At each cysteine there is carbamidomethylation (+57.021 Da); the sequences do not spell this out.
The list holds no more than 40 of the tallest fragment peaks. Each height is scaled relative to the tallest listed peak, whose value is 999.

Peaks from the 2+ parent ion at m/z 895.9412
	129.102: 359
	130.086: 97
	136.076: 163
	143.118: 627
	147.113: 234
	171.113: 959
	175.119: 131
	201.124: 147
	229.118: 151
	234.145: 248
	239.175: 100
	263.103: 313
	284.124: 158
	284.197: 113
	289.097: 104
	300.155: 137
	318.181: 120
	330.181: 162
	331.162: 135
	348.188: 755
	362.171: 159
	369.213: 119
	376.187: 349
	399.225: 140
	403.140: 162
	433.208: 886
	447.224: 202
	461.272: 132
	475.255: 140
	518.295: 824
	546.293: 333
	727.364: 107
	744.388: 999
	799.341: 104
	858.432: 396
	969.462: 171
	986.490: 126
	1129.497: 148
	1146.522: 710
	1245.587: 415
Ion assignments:
147.113,y1 +K
234.145,y2 +S
348.188,y3 +N
461.272,y4 +I
518.295,y5 +G
744.388,y7 +PE
858.432,y8 +N
986.490,y9 +Q
1146.522,y10 +C
1245.587,y11 +V
171.113,b2 +AV
318.181,b3 +F
433.208,b4 +D
546.293,b5 +I
129.102,y1-H2O
130.086,y1-NH3
330.181,y3-H2O
331.162,y3-NH3
727.364,y7-NH3
969.462,y9-NH3
1129.497,y10-NH3
143.118,a2
201.124,DI-CO internal
229.118,DI internal
263.103,FD internal
284.124,PEG internal
289.097,CQ internal
300.155,EGI internal
362.171,VFD internal
376.187,FDI internal
403.140,CQN internal
475.255,VFDI internal
What it could be:
  AVFDIVCQNPEGINSK	high
Calculated monoisotopic mass: 1789.8669 Da | Precursor error: +0.5 ppm | Matched intensity: 91% | Bonds covered: 13 of 15 | Organism: Aliivibrio salmonicida | Precursor neutral mass: 1789.868 Da

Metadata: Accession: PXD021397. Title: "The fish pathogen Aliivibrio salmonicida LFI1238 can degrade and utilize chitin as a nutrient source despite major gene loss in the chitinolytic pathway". The sample was prepared from Aliivibrio salmonicida LFI1238. Experimental condition: strain: LFI1238; medium: minimal medium with 1% beta-chitin as sole carbon source; time: mid-exponential phase. Digested with trypsin. Acquisition details: instrument Q Exactive, fragmentation HCD.